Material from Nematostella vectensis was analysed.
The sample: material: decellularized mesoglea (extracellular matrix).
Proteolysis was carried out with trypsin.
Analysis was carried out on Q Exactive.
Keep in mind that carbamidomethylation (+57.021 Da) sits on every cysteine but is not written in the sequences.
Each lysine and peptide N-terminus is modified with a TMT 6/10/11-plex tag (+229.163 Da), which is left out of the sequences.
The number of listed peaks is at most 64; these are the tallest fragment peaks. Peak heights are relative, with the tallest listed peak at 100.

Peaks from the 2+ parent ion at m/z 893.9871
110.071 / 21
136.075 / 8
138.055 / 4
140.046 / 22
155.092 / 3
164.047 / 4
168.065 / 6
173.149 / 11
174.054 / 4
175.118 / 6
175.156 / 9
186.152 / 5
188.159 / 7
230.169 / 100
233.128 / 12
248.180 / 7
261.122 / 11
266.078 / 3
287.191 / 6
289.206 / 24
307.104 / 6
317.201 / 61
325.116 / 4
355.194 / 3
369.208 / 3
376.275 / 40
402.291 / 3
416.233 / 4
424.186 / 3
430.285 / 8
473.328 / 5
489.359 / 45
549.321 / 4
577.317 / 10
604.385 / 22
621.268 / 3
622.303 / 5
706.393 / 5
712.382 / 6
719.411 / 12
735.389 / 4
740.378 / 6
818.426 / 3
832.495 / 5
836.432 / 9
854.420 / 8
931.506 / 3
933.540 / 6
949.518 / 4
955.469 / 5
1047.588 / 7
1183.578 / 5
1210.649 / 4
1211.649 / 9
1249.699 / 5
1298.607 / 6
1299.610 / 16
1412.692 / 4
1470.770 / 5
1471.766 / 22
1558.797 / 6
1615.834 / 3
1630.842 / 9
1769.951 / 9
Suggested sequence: SPYYNTIDDLK [99%]
Chemical formula: C76[13C]8H129N15[15N]2O25 | Mass error: +2.3 ppm | Explained intensity: 60% | Backbone bonds with an ion: 9 of 10 | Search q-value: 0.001 | From protein: Keratin, type I cytoskeletal 9 (KRT9, P35527) | Location: 202-212 | Observed mass: 1785.960 Da | Termini: one end was not made by the enzyme
Annotation:
immonium Y	136.08
whole tag	230.17
PY-CO internal	233.13
PY internal	261.12
a1	289.21
b1	317.20
y1	376.28
PYY internal	424.19
y2	489.36
a3	549.32
b3	577.32
y3	604.39
a4	712.38
y4	719.41
b4	740.38
y5	832.50
b5	854.42
y6	933.54
b6	955.47
y7	1047.59
b8	1183.58
y8	1210.65
b9	1298.61
y10	1470.77